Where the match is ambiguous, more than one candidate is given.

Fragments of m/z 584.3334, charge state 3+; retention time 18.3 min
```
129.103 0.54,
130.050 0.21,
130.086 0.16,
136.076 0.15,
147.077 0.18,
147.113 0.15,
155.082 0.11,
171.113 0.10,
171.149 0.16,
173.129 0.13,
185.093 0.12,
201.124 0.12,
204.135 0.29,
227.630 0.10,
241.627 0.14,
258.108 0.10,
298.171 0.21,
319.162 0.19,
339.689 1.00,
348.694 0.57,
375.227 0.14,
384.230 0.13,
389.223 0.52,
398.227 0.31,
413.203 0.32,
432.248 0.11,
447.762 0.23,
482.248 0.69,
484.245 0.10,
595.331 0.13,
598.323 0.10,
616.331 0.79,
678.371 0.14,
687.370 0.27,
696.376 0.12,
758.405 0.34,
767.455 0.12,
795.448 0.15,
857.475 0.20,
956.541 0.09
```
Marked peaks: 129.10 (y1-H2O+) | 130.09 (y1-NH3+) | 147.11 (y1+) | 171.11 (internal-VA) | 173.13 (internal-TV-CO) | 185.09 (internal-PS) | 201.12 (internal-TV) | 204.14 (y2+) | 241.63 (b4++) | 298.17 (b5++) | 319.16 (y3+) | 339.69 (b6-H2O++) | 348.69 (b6++) | 389.22 (b7-H2O++) | 398.23 (b7++) | 413.20 (internal-PSLD) | 432.25 (y4+) | 447.76 (b8++) | 482.25 (b4+) | 595.33 (b5+) | 598.32 (y6-H2O+) | 616.33 (y6+) | 678.37 (b6-H2O+) | 687.37 (y7+) | 696.38 (b6+) | 758.41 (y8+) | 767.46 (a7+) | 795.45 (b7+) | 857.48 (y9+) | 956.54 (y10+)
Candidate: RTSHITVVVAAPSLDGK
Confidence: high, 99%
Alternative assignments: -
PTMs: none
Intensity explained: 86%
From protein: Large ribosomal subunit protein uL22 (rplV, A0A0K2G9U8)
Species: Nitrospira moscoviensis
Stretches of unproven order: R1-H4, P12-S13

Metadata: Material from Nitrospira moscoviensis was analysed. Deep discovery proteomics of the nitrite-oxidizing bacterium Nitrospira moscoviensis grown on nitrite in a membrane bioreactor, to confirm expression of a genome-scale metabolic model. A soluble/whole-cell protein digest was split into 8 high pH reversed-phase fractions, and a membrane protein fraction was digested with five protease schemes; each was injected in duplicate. The sample: strain: M-1; genome: NZ_CP011801.1; material: cells; medium: NOB mineral salts medium with nitrite; setting: membrane bioreactor, steady state; extract: membrane protein fraction (DDM solubilised). Enzyme used for proteolysis: trypsin. Instrument | Q Exactive.